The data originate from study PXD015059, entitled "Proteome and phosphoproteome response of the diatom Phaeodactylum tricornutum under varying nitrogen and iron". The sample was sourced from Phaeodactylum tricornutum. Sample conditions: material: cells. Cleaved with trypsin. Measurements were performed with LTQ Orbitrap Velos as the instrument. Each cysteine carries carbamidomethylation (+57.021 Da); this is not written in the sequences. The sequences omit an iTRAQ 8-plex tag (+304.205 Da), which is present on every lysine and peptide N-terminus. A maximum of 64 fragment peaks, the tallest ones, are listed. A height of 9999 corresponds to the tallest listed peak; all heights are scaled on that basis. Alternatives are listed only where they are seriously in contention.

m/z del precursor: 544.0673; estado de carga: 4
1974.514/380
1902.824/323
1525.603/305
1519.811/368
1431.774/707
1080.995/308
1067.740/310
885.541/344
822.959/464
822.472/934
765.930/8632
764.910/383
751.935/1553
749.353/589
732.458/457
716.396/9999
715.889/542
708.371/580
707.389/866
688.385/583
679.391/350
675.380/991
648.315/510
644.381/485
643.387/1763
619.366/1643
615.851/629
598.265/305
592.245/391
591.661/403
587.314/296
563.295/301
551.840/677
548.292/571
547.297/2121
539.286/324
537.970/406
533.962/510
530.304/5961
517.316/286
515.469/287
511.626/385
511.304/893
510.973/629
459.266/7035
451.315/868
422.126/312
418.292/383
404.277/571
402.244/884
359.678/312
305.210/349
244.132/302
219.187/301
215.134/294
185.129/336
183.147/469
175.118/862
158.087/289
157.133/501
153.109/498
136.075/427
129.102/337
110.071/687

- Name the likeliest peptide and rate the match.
  VIMRPSIEGSGVIAGGAVR, high, 99%

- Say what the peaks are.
  int. IA-CO (157.133), y1 (175.118), int. IA (185.129), intact tag (305.210), y4 (402.244), b1 (404.277), y5 (459.266), y6 (530.304), b8++ (615.851), y7 (643.387), b9++ (644.381), b11-H2O++ (707.389), b11++ (716.396), b12++ (765.930), b13++ (822.472), b11 (1431.774)

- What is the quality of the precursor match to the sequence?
  By calculation the m/z is 544.0662, which means an error of +2.1 ppm.